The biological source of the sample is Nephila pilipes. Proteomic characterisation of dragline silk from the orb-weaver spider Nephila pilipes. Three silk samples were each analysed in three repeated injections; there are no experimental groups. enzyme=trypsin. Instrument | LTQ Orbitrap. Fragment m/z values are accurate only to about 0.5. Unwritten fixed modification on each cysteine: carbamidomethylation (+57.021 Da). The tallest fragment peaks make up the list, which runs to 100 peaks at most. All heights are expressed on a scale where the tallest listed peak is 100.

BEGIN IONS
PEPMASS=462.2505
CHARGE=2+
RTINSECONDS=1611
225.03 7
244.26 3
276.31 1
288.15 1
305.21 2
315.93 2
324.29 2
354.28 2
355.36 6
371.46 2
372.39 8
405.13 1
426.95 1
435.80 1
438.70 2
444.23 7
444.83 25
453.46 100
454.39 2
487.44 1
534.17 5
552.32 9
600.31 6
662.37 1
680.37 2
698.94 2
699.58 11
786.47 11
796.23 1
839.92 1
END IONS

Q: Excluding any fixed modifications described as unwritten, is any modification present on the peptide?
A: None to report.

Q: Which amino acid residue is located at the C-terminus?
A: That is lysine (K).

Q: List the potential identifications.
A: HSVLDQPK
Chance of being right: 0.99

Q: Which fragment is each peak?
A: p-H2O^2+ 453.46, y7 786.47, y6 699.58, b5 552.32, y3 372.39, b2 225.03, y5 600.31, y3-NH3 355.36, b5-H2O 534.17, y2 244.26, y3-H2O 354.28, b6 680.37